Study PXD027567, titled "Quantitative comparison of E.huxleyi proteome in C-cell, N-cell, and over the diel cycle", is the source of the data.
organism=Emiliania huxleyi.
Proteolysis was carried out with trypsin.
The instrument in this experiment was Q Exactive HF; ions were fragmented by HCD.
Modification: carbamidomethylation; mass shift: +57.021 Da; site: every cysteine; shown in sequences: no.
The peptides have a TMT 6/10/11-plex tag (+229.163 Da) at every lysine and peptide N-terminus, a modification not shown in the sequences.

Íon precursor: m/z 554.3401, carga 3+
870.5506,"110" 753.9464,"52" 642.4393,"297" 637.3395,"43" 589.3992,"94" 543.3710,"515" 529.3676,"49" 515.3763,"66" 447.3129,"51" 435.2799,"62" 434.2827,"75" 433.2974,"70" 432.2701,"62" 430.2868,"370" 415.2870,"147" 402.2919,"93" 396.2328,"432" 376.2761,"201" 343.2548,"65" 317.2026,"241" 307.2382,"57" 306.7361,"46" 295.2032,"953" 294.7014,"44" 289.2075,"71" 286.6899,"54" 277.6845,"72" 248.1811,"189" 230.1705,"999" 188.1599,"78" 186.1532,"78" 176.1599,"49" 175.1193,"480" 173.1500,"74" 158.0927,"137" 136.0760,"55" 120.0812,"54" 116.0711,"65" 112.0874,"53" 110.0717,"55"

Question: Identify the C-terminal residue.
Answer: Arginine, symbol R.

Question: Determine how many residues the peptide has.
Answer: Residue count: 11.

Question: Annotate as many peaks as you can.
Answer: 112.0874 [imm. R-NH3] | 158.0927 [y1-NH3+] | 175.1193 [y1+] | 230.1705 [tag ion] | 286.6899 [y3-NH3++] | 289.2075 [a1+] | 295.2032 [y3++] | 317.2026 [b1+] | 396.2328 [y5++] | 402.2919 [a2+] | 415.2870 [internal GK] | 430.2868 [b2+] | 515.3763 [a3+] | 543.3710 [b3+] | 589.3992 [y3+] | 642.4393 [b4+] | 870.5506 [b6+]

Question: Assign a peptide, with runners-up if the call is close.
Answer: SLLVLDSDGKR [very strong, 99%]

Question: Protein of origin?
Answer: Coatomer subunit zeta (COPZ1-1, R1DJ05), residues 11 to 21 (not unique: other genes encoding it, 1).

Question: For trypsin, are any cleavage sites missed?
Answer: 1 in total, after K10.

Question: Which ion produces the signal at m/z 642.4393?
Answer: Identity of m/z 642.4393: b4+ - the first 4 residues (SLLV), charge 1+.